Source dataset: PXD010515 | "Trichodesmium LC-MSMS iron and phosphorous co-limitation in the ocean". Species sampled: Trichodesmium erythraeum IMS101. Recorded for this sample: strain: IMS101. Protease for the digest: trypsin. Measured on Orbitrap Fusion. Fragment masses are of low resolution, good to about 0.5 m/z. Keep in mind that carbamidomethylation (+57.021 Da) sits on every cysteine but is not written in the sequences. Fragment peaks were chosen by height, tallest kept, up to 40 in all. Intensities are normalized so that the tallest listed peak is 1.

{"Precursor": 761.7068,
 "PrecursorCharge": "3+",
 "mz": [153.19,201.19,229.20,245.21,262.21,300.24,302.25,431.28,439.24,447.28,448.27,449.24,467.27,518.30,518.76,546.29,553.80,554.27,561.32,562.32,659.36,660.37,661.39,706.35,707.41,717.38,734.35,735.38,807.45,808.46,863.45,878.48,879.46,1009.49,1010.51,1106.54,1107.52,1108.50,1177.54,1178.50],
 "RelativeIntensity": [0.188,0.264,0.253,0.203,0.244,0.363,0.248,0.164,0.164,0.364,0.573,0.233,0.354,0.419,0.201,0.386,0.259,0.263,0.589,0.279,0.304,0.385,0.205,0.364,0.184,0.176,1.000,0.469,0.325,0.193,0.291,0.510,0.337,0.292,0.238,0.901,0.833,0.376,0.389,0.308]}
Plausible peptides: {"ANSGHPGLPM[Oxidation]GAAPMAFVLWDK": "99%"}
Theoretical neutral mass: 2282.0976 Da; Source protein: Transketolase (Tery_0450, Q119B5); Observed mass: 2282.099 Da
Interpreted peaks:
| m/z | ion |
|---|---|
| 245.21 | a3 or y2-NH3 |
| 262.21 | y2 |
| 302.25 | b7-H2O 2+ or a4 |
| 439.24 | a5 |
| 448.27 | y3 |
| 449.24 | y3 isotope |
| 467.27 | b5 |
| 518.30 | b11 2+ |
| 546.29 | b6-H2O |
| 553.80 | b12 2+ or y9 2+ |
| 561.32 | y4 |
| 562.32 | y4 isotope |
| 660.37 | y5 |
| 661.39 | y5 isotope |
| 717.38 | b8-NH3 |
| 734.35 | b8 |
| 735.38 | b8 isotope |
| 807.45 | y6 |
| 808.46 | y6 isotope |
| 878.48 | y7 |
| 879.46 | y7 isotope |
| 1009.49 | y8 |
| 1010.51 | y8 isotope |
| 1106.54 | y9 or b12 |
| 1177.54 | y10 or b13 |